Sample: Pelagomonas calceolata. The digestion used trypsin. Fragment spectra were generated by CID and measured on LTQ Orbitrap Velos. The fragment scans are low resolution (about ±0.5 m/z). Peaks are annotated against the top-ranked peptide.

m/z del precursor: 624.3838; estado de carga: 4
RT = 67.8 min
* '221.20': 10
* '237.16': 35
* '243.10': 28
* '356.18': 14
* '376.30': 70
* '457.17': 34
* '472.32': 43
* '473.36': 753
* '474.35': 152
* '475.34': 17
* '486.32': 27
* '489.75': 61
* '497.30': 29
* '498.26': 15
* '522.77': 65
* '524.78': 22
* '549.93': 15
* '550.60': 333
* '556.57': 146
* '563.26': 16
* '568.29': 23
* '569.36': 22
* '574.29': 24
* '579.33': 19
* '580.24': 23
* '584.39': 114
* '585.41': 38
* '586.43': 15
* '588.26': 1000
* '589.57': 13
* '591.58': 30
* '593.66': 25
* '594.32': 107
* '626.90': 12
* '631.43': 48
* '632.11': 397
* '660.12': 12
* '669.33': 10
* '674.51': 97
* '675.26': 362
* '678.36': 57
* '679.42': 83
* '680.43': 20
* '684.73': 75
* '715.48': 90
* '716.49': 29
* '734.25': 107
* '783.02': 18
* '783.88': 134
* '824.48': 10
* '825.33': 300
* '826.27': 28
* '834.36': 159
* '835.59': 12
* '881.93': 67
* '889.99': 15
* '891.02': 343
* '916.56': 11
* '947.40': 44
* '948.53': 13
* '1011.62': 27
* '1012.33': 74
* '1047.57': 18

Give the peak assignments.
- y1, 376.30
- y2, 473.36
- y2(2+), 237.16
- y4, 715.48
- b5(2+), 486.32
- b7(2+), 591.58
- b9(2+), 684.73
- b10(2+), 734.25
- b11(2+), 783.88
- b12(2+), 834.36
- b13(2+), 891.02
- b14(2+), 947.40
- y3-18, 584.39
- y2 iso1, 474.35
- y4 iso1, 716.49

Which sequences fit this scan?
(tmt)-TGPK(tmt)EPLADVVTILEPK(tmt)
How sure: secure, 99%

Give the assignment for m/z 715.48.
That peak, m/z 715.48, is y4: the last 4 residues (LEPK), charge 1+.